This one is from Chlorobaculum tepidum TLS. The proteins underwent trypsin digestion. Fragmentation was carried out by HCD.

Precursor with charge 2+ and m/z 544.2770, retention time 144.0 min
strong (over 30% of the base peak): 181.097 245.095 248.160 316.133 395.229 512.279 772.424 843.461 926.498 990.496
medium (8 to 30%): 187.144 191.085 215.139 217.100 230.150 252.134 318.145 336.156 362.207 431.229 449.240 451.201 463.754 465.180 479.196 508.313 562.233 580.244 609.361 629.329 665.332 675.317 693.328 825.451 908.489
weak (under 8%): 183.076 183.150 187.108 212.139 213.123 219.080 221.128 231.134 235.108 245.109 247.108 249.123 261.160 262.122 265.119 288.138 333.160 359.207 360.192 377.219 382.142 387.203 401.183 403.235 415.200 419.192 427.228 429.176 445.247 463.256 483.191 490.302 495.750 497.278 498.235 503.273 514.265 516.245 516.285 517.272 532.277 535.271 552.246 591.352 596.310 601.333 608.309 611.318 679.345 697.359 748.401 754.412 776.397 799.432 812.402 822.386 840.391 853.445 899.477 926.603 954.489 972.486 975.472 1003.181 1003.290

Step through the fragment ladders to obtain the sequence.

Precursor m/z = 544.2770, charge = 2+, neutral mass = 1086.539 Da.

y ions in order from the C-terminus, measured from water plus a proton (19.018):
y2 248.160: +229.142 = a gap consistent with K + T
y3 395.229: +147.069 = F
y4 508.313: +113.084 = L/I
y5 609.361: +101.048 = T
y6 772.424: +163.063 = Y
y7 843.461: +71.037 = A
y8 990.496: +147.035 = M(+15.99)
From: last y ion; to: whole peptide (MH+); difference: 97.05 = P

Series: b; read from: N-terminus; start: a proton (1.007):
b2 245.095: +244.088 = a gap consistent with D + E, or M(+15.99) + P
b3 316.133: +71.038 = A
b4 479.196: +163.063 = Y
b5 580.244: +101.048 = T
b6 693.328: +113.084 = L/I
b7 840.391: +147.063 = F
MH+ - H2O - last b ion: 229.15 = a gap consistent with K + T

That gives PM(+15.99)AYTLF(229.142 Da); these steps do not settle the rest. I and L are not distinguished.

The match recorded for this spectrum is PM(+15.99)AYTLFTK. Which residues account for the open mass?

TK weighs 229.143, for the gap of 229.142.
The whole peptide comes to 1086.542 Da, against 1086.539 measured.

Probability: 0.99
Ions assigned: y2 = 248.160, y3 = 395.229, y4 = 508.313, y5 = 609.361, y6 = 772.424, y7 = 843.461, y8 = 990.496, y8^2 = 495.750, b2 = 245.095, b3 = 316.133, b4 = 479.196, b5 = 580.244, b6 = 693.328, b7 = 840.391, y2-H2O = 230.150, y2-NH3 = 231.134, y3-H2O = 377.219, y4-H2O = 490.302, y5-H2O = 591.352, y6-H2O = 754.412, y7-H2O = 825.451, y8-CH4SO = 926.498, y8-H2O = 972.486, y8-CH4SO^2 = 463.754, b2-CH4SO = 181.097, b3-CH4SO = 252.134, b4-CH4SO = 415.200, b5-CH4SO = 516.245, b5-H2O = 562.233, b6-CH4SO = 629.329, b6-H2O = 675.317, b7-CH4SO = 776.397, b7-H2O = 822.386, a2 = 217.100, a3 = 288.138, a4 = 451.201, a5 = 552.246, a6 = 665.332, a7 = 812.402, prec-CH4SO^2 = 512.279, prec-H2O^2 = 535.271, TL-CO internal = 187.144, M(+15.99)A-CO internal = 191.085, TL internal = 215.139, M(+15.99)A internal = 219.080, FT-CO internal = 221.128, AY internal = 235.108, YT-H2O internal = 247.108, FT internal = 249.123, LF internal = 261.160, YT internal = 265.119, AYT-H2O internal = 318.145, AYT internal = 336.156, TLF internal = 362.207, M(+15.99)AY internal = 382.142, AYTL internal = 449.240, TLFT internal = 463.256, M(+15.99)AYT internal = 483.191